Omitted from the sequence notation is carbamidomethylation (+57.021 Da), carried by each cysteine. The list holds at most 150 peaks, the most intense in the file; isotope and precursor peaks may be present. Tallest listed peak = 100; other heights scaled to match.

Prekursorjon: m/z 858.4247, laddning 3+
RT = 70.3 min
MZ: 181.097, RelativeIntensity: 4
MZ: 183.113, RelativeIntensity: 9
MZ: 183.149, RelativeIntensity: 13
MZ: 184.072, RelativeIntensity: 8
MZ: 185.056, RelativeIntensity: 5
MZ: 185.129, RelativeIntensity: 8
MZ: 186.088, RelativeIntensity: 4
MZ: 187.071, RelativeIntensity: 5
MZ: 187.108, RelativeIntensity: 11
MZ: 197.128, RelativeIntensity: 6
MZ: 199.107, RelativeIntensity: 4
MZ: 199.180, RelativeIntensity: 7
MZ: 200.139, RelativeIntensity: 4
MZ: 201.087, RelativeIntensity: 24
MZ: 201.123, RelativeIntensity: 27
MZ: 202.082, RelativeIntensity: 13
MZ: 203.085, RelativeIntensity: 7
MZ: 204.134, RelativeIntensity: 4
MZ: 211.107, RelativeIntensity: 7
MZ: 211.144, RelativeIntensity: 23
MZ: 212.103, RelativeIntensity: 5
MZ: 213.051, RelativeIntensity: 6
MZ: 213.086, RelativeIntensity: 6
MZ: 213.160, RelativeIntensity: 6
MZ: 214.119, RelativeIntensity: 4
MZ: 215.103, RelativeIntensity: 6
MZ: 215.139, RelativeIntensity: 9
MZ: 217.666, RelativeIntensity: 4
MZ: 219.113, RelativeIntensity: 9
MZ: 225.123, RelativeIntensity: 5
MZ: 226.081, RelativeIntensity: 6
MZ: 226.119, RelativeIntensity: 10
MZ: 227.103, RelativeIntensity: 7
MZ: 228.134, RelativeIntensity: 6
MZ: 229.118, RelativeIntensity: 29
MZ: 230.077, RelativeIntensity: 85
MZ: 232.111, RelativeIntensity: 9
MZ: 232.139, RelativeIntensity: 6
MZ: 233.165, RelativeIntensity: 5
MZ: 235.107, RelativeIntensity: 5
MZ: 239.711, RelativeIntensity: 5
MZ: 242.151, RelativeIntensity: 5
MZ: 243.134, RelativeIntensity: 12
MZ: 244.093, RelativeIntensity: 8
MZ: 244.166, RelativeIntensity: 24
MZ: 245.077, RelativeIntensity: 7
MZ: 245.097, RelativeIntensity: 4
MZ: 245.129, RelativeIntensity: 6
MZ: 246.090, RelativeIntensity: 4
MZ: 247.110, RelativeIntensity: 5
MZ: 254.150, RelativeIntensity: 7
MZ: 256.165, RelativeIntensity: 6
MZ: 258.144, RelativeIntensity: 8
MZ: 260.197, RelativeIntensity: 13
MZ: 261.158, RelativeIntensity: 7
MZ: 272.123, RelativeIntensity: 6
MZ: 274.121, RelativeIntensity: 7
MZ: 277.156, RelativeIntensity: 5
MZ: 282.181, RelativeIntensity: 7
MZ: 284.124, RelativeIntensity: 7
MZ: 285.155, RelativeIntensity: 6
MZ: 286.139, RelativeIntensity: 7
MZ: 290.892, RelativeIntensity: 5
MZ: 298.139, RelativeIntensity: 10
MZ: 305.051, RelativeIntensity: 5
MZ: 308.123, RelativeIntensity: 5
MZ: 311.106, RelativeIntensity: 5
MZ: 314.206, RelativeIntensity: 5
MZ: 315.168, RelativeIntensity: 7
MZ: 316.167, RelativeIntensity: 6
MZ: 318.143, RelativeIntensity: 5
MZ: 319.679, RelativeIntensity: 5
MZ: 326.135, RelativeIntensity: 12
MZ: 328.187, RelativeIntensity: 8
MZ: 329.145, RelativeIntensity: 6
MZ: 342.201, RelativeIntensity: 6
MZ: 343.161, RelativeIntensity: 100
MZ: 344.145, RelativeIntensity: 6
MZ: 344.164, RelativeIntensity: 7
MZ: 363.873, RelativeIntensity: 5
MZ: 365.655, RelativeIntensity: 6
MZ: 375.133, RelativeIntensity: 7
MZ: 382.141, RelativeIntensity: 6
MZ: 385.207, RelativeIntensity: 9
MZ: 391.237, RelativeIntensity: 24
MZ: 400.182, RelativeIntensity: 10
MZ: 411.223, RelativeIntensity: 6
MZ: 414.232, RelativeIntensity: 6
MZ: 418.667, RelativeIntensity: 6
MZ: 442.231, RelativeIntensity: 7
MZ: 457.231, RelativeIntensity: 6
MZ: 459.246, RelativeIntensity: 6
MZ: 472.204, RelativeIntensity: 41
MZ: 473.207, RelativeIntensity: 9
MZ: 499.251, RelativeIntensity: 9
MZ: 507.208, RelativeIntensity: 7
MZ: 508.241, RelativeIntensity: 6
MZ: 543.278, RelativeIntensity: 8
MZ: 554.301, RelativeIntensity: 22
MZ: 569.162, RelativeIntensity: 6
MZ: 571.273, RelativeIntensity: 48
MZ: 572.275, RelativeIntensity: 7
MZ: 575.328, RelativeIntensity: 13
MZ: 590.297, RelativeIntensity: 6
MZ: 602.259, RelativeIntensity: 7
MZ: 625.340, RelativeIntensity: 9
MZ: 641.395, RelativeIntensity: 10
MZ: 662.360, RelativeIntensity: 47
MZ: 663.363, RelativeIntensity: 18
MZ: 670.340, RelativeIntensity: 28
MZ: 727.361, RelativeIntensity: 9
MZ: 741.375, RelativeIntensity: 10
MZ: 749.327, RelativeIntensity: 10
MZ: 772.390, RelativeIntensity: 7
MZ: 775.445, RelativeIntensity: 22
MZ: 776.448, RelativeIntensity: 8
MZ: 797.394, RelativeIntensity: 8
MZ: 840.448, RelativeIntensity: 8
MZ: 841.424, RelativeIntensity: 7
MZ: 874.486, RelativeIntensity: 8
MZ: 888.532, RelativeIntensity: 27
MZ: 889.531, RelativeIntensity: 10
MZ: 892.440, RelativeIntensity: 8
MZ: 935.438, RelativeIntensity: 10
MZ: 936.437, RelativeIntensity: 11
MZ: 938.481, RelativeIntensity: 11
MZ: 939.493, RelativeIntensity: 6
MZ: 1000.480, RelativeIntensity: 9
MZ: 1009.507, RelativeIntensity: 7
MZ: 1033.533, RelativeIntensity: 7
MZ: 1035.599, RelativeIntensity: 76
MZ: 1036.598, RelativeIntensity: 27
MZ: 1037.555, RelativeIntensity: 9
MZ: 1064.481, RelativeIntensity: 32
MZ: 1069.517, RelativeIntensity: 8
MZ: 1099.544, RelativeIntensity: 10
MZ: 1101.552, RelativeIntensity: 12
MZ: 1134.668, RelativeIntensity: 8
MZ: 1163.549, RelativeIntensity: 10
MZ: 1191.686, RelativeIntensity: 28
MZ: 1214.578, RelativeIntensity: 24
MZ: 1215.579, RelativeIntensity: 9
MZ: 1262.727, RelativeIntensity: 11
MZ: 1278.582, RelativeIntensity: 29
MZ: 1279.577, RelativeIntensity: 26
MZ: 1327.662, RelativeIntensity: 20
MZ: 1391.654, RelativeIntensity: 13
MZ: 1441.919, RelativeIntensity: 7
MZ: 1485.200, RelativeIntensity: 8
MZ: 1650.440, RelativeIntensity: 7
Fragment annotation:
343.16	b3
230.08	b2
571.27	b5
472.20	b4
1064.48	y8
1278.58	y10
670.34	b6
1279.58	y10 isotope
1214.58	y10-CH4SO
391.24	y3
554.30	y4
1327.66	y11-CH4SO
260.20	y2
1391.65	y11
202.08	a2
326.14	b3-NH3
936.44	y7 isotope
400.18	GIND internal
1099.54	y9-CH4SO
1163.55	y9
935.44	y7
1215.58	y10-CH4SO isotope
625.34	y5
727.36	b7
1000.48	y8-CH4SO
385.21	EVVG internal
473.21	b4 isotope
543.28	a5
840.45	b8
1069.52	b10
328.19	EVV internal
507.21	DVEY internal
572.28	b5 isotope
344.16	b3 isotope
315.17	a3
344.15	DVE internal
342.20	IEV internal
457.23	DIEV internal
256.17	VVG internal
285.16	GIN internal
213.05	b2-NH3
382.14	YM(ox)A internal
Interpretation: NDIEVVGINDLIDVEYM(ox)AYMLK [99%]
Chemical formula: C114H181N25O38S2; Calculated mass: 2572.2441 Da; Explained intensity: 42%; Backbone bonds with an ion: 17 of 21; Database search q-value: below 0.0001; Protein: Glyceraldehyde-3-phosphate dehydrogenase (gap, B6ENP0); Location: 25-46; Protein's organism: Aliivibrio salmonicida

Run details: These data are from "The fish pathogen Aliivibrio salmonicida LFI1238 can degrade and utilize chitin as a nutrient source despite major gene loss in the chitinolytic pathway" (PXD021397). Taxonomy: Aliivibrio salmonicida LFI1238. The sample: strain: LFI1238; medium: minimal medium with 1% beta-chitin as sole carbon source; time: mid-exponential phase. The digestion used trypsin. Tandem mass spectra were obtained on Q Exactive by means of HCD fragmentation.